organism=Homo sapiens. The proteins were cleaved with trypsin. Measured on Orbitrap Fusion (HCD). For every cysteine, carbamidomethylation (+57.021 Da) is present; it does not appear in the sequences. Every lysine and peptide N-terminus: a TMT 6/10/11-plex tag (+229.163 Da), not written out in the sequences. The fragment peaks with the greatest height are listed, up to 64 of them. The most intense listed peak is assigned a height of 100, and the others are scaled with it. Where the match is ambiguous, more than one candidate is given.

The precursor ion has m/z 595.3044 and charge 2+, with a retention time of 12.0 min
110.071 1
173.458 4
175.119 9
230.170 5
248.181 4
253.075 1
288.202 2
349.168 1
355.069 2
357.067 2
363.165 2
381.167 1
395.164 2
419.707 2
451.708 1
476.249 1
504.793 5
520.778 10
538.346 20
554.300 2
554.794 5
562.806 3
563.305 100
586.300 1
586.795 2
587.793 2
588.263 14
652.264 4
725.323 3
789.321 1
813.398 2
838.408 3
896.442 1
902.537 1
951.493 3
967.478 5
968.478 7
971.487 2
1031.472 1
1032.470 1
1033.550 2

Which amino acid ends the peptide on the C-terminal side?
R, that is, arginine.

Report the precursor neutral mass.
From (m/z − 1.00728) × 2 we get 1188.594 Da.

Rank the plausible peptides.
1) M[+15.9949]CDHLIR (0.99)

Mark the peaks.
110.071 immonium H; 175.119 y1+; 230.170 cleaved tag; 288.202 y2+; 395.164 b4++; 451.708 b5++; 538.346 y4+; 563.305 parent-CH4SO++; 586.300 parent-H2O++; 586.795 parent-NH3++; 588.263 b3-CH4SO+; 652.264 b3+; 725.323 b4-CH4SO+; 789.321 b4+; 813.398 y6+; 838.408 b5-CH4SO+; 951.493 b6-CH4SO+

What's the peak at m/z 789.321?
m/z 789.321 is b4+: the first 4 residues (MCDH), charge 1+.

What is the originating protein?
Lipopolysaccharide-responsive and beige-like anchor protein (LRBA, P50851), residues 1934 to 1940.